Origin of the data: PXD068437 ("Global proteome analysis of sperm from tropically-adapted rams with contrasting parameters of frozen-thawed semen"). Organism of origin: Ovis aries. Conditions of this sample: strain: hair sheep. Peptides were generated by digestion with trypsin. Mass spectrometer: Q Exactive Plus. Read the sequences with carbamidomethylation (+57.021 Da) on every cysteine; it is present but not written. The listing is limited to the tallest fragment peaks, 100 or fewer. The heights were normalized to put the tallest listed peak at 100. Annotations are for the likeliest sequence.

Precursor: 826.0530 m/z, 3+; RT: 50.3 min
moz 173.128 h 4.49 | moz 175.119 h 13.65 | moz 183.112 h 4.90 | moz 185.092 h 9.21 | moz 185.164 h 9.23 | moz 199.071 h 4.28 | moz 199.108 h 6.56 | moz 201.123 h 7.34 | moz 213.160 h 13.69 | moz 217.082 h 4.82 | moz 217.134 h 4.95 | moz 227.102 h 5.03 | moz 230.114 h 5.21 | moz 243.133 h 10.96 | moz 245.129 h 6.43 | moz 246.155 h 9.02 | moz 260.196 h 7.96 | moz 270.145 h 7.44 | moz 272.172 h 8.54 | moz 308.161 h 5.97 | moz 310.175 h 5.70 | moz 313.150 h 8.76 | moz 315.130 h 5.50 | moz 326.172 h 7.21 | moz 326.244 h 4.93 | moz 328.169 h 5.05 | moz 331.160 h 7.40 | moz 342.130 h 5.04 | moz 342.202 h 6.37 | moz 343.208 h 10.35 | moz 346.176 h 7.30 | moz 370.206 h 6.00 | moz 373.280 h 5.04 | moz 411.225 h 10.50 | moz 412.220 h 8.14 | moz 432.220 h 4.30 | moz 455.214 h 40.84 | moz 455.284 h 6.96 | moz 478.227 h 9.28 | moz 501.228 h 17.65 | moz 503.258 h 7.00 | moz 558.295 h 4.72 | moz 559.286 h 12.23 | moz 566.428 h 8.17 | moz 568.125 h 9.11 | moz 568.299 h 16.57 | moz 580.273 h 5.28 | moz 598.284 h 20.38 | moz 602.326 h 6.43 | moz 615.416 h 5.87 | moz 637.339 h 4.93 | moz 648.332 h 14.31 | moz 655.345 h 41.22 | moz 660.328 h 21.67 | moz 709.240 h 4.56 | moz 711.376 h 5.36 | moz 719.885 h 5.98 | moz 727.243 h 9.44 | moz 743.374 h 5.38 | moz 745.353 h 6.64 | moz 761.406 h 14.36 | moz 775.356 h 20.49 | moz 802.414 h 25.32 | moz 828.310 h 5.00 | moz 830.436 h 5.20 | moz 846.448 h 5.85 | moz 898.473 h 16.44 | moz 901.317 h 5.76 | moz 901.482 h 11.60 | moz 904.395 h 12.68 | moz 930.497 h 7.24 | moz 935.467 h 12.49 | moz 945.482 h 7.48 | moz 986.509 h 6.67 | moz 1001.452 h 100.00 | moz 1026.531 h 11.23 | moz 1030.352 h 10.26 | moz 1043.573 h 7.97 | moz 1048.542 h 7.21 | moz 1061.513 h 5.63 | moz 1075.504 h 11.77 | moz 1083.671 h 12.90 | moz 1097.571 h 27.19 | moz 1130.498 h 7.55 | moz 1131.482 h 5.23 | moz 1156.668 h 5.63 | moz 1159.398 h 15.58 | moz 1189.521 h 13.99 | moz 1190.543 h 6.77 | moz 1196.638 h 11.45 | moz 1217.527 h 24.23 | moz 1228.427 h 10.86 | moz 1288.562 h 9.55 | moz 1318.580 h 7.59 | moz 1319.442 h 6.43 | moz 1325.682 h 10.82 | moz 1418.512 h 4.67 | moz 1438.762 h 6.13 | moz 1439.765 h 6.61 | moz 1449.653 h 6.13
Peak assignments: 175.119 = y1; 272.172 = y2; 343.208 = y3; 559.286 = y5; 660.328 = y6; 775.356 = y7; 904.395 = y8; 1001.452 = y9; 501.228 = y9^2; 1130.498 = y10; 1217.527 = y11; 1288.562 = y12; 331.160 = b3; 478.227 = b4; 1075.504 = b10; 185.092 = b2-H2O; 313.150 = b3-H2O; 743.374 = b7-H2O; 315.130 = int QAD; 342.130 = int PED; 412.220 = int PSVQ; 598.284 = int PSVQAD
Top hit: TTQFPSVQADLASEPEDTSEAPR, probability 99%
Modifications: none; Chemical formula: C104H162N28O42; Error: -1.2 ppm; Share of listed intensity explained: 33%; Backbone bonds with an ion: 14 of 22; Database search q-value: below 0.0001; Taxon: Ovis aries; Stretches of unproven order: T1-Q3, P5-D10, S19-E20
Further peaks fit a co-eluting peptide: LVLEVAQHLGESTVR/2 at m/z 825.96, with 213.160 = b2; 326.244 = b3; 455.284 = b4; 648.332 = y6; 898.473 = y8; 1026.531 = y9; 1097.571 = y10; 1196.638 = y11; 1325.682 = y12; 1438.762 = y13